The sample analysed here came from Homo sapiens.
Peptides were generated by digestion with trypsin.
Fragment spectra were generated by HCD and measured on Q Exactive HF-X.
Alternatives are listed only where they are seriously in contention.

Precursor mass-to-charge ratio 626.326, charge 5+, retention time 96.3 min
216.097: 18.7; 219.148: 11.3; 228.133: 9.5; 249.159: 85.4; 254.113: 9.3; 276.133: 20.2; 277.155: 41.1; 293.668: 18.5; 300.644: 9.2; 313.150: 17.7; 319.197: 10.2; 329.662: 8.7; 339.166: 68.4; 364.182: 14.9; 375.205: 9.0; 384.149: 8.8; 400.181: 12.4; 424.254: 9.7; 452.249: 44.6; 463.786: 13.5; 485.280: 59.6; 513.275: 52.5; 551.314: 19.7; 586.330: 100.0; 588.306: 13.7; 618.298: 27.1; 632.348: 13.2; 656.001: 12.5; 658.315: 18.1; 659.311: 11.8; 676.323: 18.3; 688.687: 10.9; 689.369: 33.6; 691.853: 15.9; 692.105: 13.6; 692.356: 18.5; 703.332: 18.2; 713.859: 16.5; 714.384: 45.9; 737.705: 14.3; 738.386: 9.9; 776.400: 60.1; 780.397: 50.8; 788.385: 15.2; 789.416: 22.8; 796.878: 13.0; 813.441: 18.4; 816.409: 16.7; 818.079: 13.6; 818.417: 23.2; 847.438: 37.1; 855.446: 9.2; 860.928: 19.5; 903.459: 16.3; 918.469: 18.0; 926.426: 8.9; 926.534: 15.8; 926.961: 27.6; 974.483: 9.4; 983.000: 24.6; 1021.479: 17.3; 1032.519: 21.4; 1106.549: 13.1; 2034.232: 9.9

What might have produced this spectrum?
LYSPSQIGAFVLMKMKETAENYLGHTAK (prob. 0.99)

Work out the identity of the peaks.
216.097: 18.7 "none"; 219.148: 11.3 "none"; 228.133: 9.5 "none"; 249.159: 85.4 "a2"; 254.113: 9.3 "none"; 276.133: 20.2 "int(GAF)"; 277.155: 41.1 "b2"; 293.668: 18.5 "none"; 300.644: 9.2 "none"; 313.150: 17.7 "int(PSQ)"; 319.197: 10.2 "y3"; 329.662: 8.7 "none"; 339.166: 68.4 "none"; 364.182: 14.9 "b3"; 375.205: 9.0 "none"; 384.149: 8.8 "none"; 400.181: 12.4 "int(SPSQ)"; 424.254: 9.7 "none"; 452.249: 44.6 "none"; 463.786: 13.5 "none"; 485.280: 59.6 "none"; 513.275: 52.5 "y5"; 551.314: 19.7 "none"; 586.330: 100.0 "none"; 588.306: 13.7 "none"; 618.298: 27.1 "none"; 632.348: 13.2 "none"; 656.001: 12.5 "none"; 658.315: 18.1 "b6-H2O"; 659.311: 11.8 "b6-NH3"; 676.323: 18.3 "b6"; 688.687: 10.9 "y18+++"; 689.369: 33.6 "none"; 691.853: 15.9 "none"; 692.105: 13.6 "none"; 692.356: 18.5 "none"; 703.332: 18.2 "none"; 713.859: 16.5 "none"; 714.384: 45.9 "none"; 737.705: 14.3 "y19+++"; 738.386: 9.9 "none"; 776.400: 60.1 "none"; 780.397: 50.8 "b21+++"; 788.385: 15.2 "y14-NH3++"; 789.416: 22.8 "b7"; 796.878: 13.0 "y14++"; 813.441: 18.4 "none"; 816.409: 16.7 "none"; 818.079: 13.6 "y22+++"; 818.417: 23.2 "y22+++ isotope"; 847.438: 37.1 "none"; 855.446: 9.2 "none"; 860.928: 19.5 "y15++"; 903.459: 16.3 "y8"; 918.469: 18.0 "none"; 926.426: 8.9 "none"; 926.534: 15.8 "none"; 926.961: 27.6 "none"; 974.483: 9.4 "y17-NH3++"; 983.000: 24.6 "y17++"; 1021.479: 17.3 "none"; 1032.519: 21.4 "y9"; 1106.549: 13.1 "none"; 2034.232: 9.9 "none"

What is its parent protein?
Stress-70 protein, mitochondrial (HSPA9, P38646), residues 160 to 187.

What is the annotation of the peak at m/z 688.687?
Assignment for m/z 688.687: y18+++, i.e. the last 18 residues (VLMKMKETAENYLGHTAK), charge 3+.

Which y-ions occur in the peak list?
y3, y5, y8, y9, y14, y15, y17, y18, y19 and y22.

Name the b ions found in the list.
b2, b3, b6, b7 and b21.